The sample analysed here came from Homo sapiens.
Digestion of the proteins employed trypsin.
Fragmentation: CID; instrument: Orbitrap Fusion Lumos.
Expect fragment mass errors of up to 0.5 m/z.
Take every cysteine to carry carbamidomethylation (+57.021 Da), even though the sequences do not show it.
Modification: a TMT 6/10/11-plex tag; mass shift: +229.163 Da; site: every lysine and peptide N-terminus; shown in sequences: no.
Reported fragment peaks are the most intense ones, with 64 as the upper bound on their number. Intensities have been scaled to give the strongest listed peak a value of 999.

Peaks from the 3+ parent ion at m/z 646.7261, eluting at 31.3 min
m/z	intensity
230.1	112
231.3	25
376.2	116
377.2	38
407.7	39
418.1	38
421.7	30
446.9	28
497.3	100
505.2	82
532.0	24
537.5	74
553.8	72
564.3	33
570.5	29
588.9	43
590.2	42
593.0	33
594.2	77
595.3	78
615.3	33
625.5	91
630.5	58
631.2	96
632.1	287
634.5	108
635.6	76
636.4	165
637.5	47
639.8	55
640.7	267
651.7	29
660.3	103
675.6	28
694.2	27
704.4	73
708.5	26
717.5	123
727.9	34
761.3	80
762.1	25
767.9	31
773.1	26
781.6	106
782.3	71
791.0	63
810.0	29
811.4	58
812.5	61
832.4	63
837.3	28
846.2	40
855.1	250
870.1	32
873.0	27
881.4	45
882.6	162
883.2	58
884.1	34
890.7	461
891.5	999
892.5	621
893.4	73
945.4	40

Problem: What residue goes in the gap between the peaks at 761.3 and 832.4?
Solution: The gap is 71.1, which matches alanine (A), residue mass 71.0.

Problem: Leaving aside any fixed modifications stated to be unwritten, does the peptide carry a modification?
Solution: No reportable modification.

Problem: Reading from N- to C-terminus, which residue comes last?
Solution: Lysine, symbol K.

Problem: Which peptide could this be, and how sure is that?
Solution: STIETALKMEK (99%)

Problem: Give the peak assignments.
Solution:
y1	376.2
y1 iso1	377.2
b2	418.1
y4++	497.3
y2	505.2
y5++	553.8
y3	636.4
y3 iso1	637.5
y7++	639.8
parent-H2O+++	640.7
b4	660.3
y8++	704.4
b9++	717.5
b5	761.3
b10++	781.6
y10++	811.4
b6	832.4

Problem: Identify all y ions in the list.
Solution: y1, y2, y3, y4, y5, y7, y8 and y10.

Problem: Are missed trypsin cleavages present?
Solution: Number missed: 1, directly after K8.

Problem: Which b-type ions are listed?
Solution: b2, b4, b5, b6, b9 and b10.